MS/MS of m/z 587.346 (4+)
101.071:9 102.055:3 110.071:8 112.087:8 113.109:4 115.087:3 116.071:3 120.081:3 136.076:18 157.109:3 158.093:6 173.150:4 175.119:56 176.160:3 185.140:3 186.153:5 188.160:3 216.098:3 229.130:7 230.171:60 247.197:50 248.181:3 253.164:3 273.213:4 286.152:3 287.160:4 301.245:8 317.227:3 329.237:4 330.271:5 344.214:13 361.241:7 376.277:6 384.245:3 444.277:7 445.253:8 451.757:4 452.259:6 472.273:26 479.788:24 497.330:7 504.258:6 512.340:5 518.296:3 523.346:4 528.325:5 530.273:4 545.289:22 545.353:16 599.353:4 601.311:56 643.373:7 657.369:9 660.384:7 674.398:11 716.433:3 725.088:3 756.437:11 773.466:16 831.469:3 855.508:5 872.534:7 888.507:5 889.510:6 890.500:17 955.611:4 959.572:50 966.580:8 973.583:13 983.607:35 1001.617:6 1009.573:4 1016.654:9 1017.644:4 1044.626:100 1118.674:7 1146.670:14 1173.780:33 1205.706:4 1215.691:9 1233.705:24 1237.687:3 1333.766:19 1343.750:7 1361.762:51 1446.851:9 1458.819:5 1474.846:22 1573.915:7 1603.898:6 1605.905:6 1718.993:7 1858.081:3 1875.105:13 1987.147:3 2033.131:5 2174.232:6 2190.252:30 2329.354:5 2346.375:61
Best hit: [+229.1629]-NQPGK[+229.1629]YSQLVVETIRR, 99%
Formula: C98[13C]8H178N28[15N]2O29
Calculated mass: 2345.3585 Da
Source protein: Histone H1.10 (H1-10, Q92522)
Organism: Homo sapiens
Measured neutral mass: 2345.355 Da
Residues the ladder does not order: P3-K5, T13-R15
Ion assignments: [(2346.375, "precursor"), (230.171, "cleaved tag"), (175.119, "y(1)"), (1361.762, "b(8)"), (983.607, "b(5)"), (472.273, "b(2)"), (1233.705, "b(7)"), (1474.846, "b(9)"), (1333.766, "a(8)"), (136.076, "imm Y"), (890.500, "internal-PGK[+229.1629]YSQ"), (545.353, "y(4)"), (773.466, "y(6)"), (1146.670, "b(6)"), (344.214, "b(1)"), (1875.105, "y(14)"), (674.398, "y(5)"), (756.437, "y(6)-NH3"), (101.071, "imm Q"), (657.369, "y(5)-NH3"), (1446.851, "a(9)"), (1215.691, "b(7)-H2O"), (966.580, "b(5)-NH3"), (112.087, "imm R-NH3"), (1343.750, "b(8)-H2O"), (1573.915, "b(10)"), (872.534, "y(7)"), (1118.674, "a(6)"), (444.277, "a(2)"), (158.093, "y(1)-NH3"), (855.508, "y(7)-NH3"), (528.325, "y(4)-NH3"), (512.340, "internal-PGK[+229.1629]"), (955.611, "a(5)"), (1205.706, "a(7)"), (157.109, "y(1)-H2O"), (1858.081, "y(14)-NH3"), (102.055, "imm E")]

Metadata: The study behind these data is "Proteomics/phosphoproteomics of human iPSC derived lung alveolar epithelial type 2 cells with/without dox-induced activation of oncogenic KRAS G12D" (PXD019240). The sample was obtained from Homo sapiens. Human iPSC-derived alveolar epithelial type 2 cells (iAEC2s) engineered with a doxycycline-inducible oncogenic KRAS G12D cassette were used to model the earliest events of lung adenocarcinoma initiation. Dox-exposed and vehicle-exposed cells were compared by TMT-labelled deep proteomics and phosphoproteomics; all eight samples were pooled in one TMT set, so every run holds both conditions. Experimental condition: strain: iPSC line with NKX2-1 GFP and SFTPC tdTomato reporters; material: iPSC-derived alveolar epithelial type 2 cells; genotype: doxycycline-inducible KRAS G12D in AAVS1; extract: whole proteome; tmt mix: doxycycline vs vehicle. The proteins underwent trypsin digestion. Source instrument: Q Exactive HF-X. Charge deconvolution was applied to those fragments whose charge was readable.